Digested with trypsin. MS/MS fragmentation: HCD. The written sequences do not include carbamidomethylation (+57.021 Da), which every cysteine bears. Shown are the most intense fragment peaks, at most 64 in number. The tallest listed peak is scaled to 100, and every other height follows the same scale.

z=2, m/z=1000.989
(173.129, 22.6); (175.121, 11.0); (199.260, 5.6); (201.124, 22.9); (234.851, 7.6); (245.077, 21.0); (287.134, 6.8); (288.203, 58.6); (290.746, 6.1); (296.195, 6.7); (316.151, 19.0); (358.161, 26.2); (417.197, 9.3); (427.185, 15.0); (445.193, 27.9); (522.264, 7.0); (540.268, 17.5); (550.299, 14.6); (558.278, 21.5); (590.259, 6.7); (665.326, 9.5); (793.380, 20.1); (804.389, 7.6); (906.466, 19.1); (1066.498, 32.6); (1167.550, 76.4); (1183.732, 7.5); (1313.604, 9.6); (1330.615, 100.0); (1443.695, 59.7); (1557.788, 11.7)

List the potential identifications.
SLDELLYTCLQDFDLR
Assignment confidence: 0.99
Other possibilities: -

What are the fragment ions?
{"173.129": "a2", "175.121": "y1", "201.124": "b2", "245.077": "internal-DE", "288.203": "y2", "316.151": "b3", "358.161": "internal-LDE", "417.197": "a4", "427.185": "b4-18", "445.193": "b4", "540.268": "b5-18", "550.299": "y4", "558.278": "b5", "665.326": "y5", "793.380": "y6", "906.466": "y7", "1066.498": "y8", "1167.550": "y9", "1330.615": "y10", "1443.695": "y11"}

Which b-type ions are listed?
b2, b3, b4 and b5.

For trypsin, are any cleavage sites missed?
Missed sites: 0.

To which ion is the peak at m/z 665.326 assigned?
m/z 665.326 is assigned as y5, that is, the last 5 residues (DFDLR), charge 1+.

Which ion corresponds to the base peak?
m/z 1330.615 = y10; the last 10 residues (YTCLQDFDLR), charge 1+.